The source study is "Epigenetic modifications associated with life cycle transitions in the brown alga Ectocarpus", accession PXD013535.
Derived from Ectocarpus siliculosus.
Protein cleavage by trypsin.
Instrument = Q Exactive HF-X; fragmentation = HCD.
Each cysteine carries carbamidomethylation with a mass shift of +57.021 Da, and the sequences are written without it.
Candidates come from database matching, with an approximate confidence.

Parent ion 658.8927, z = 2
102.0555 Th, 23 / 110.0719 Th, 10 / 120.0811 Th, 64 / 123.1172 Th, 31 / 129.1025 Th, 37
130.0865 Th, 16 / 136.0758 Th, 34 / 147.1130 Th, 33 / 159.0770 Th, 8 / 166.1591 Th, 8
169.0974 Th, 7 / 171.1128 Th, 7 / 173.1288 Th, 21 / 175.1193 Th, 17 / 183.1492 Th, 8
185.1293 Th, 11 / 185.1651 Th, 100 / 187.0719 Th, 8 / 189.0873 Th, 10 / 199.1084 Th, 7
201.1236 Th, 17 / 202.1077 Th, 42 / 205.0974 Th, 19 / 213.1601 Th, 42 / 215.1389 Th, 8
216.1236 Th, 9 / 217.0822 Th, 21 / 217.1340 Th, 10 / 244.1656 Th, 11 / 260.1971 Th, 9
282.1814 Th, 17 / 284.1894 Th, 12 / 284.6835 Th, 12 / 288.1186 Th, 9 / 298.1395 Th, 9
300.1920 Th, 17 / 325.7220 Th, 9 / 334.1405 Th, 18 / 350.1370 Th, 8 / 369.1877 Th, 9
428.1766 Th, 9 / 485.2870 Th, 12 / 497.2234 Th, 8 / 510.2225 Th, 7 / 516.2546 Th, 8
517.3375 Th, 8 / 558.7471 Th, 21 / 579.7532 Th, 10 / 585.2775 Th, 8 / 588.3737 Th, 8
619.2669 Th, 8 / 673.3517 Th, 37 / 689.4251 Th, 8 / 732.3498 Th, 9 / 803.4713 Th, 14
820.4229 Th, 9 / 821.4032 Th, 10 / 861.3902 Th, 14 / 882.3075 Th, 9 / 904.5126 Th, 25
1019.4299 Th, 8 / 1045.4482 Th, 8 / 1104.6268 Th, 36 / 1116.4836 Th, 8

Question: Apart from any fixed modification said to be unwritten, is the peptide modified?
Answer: None.

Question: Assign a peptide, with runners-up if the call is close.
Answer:
1) LVSLTNTAGTVLK: firm, 99%

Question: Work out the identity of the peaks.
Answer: 129.1025: y1-H2O, 130.0865: y1-NH3, 147.1130: y1, 185.1651: a2, 213.1601: b2, 260.1971: y2, 282.1814: b3-H2O, 300.1920: b3, 517.3375: y5, 588.3737: y6, 689.4251: y7, 803.4713: y8, 904.5126: y9, 1104.6268: y11